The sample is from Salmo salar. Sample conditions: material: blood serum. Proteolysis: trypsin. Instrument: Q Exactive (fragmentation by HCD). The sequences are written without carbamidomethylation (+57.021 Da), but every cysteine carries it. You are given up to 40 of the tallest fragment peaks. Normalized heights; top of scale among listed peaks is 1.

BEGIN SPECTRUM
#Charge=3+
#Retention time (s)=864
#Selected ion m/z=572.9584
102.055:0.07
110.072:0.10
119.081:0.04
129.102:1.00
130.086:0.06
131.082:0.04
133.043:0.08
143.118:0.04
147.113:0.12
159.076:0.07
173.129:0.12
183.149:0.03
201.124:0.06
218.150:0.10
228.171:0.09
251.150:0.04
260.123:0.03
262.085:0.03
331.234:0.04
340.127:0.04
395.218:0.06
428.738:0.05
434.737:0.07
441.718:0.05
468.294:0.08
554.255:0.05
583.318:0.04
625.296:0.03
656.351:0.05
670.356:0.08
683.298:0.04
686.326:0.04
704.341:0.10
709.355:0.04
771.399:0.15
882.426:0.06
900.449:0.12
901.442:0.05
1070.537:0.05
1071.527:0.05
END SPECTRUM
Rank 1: VKSATCGLETSDHIAK (almost certain)
Error: +1.2 ppm
Matched intensity: 75%
Backbone bonds with an ion: 11 of 15
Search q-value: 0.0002
From protein: Leucine-rich repeat-containing protein DDB_G0290503 isoform X1 (LOC106569441, A0ABM3CUI0)
Location: 125-140
Species: Salmo salar
Precursor neutral mass: 1715.853 Da
Order taken from the database: V1-K2, S3-C6
Matched peaks: y_1 147.113, y_2 218.150, y_3 331.234, y_4 468.294, y_5 583.318, y_6 670.356, y_7 771.399, y_8 900.449, y_10 1070.537, b_2 228.171, b_7 704.341, b_12²⁺ 625.296, y_1-H2O 129.102, y_1-NH3 130.086, y_2-NH3 201.124, y_8-H2O 882.426, y_8-H2O²⁺ 441.718, b_7-H2O 686.326, internal SAT 260.123, internal SDH 340.127, Imm-E 102.055, Imm-H 110.072, Imm-C(cam) 133.043